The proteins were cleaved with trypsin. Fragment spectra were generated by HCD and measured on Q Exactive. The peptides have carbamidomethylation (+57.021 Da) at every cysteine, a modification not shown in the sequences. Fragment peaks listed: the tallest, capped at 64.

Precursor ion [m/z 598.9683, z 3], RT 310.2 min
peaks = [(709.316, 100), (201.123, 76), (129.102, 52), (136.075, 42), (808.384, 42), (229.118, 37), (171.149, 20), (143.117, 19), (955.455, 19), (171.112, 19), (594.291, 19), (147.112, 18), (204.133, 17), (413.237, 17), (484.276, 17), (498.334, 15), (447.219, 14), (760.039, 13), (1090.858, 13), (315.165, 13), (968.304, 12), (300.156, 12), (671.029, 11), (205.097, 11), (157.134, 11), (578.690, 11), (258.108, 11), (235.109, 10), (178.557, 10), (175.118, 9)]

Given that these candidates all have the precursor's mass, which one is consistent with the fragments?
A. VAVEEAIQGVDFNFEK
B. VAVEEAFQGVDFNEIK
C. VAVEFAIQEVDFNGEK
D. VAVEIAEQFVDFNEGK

It's D: VAVEIAEQFVDFNEGK.

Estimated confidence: 0.99
Annotation:
* 709.316 = y6
* 201.123 = int(VE-CO)
* 129.102 = y1-H2O
* 808.384 = y7
* 229.118 = int(VE)
* 143.117 = a2
* 955.455 = y8
* 171.112 = b2
* 594.291 = y5
* 147.112 = y1
* 204.133 = y2
* 413.237 = int(AVEI)
* 447.219 = y4
* 315.165 = y3-H2O
* 300.156 = int(AVE)
* 258.108 = int(EQ)